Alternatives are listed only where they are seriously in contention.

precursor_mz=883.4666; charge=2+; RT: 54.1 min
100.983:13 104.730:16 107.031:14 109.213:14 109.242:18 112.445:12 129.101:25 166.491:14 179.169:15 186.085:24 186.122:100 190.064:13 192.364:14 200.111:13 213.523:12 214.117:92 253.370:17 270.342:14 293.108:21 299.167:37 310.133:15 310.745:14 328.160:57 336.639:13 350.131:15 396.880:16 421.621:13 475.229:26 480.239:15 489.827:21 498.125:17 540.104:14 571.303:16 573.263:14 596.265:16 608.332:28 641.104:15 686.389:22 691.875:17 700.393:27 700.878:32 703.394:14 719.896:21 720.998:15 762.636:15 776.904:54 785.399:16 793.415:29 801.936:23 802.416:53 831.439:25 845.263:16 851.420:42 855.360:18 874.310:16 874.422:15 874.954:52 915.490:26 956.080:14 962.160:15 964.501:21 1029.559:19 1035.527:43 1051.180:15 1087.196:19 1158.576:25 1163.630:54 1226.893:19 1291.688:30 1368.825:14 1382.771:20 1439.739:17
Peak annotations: 310.133: y2 +QY | 480.239: y4 +LG | 608.332: y5 +K | 851.420: y7 +NE | 964.501: y8 +I | 1035.527: y9 +A | 1163.630: y10 +K | 1291.688: y11 +Q | 719.896: y12 2+ +F | 776.904: y13 2+ +N | 214.117: b2 +NV | 328.160: b3 +N | 475.229: b4 +F | 802.416: b7 +QKA | 915.490: b8 +I | 1029.559: b9 +N | 1158.576: b10 +E | 700.393: b12 2+ +KL | 293.108: y2-NH3 | 350.131: y3-NH3 | 785.399: b7-NH3 | 691.875: b12-NH3 2+ | 1439.739: b13-NH3 | 186.122: a2 | 874.954: p-NH3 2+ | 186.085: GQ internal | 299.167: AIN internal
Sequence: NVNFQKAINEKLGQY, secure
Elemental formula: C79H124N22O24

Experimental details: Sampled organism(s): Homo sapiens. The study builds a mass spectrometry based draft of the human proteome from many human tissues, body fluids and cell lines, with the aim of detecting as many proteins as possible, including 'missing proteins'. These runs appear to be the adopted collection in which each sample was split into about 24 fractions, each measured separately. Acquired with HCD fragmentation.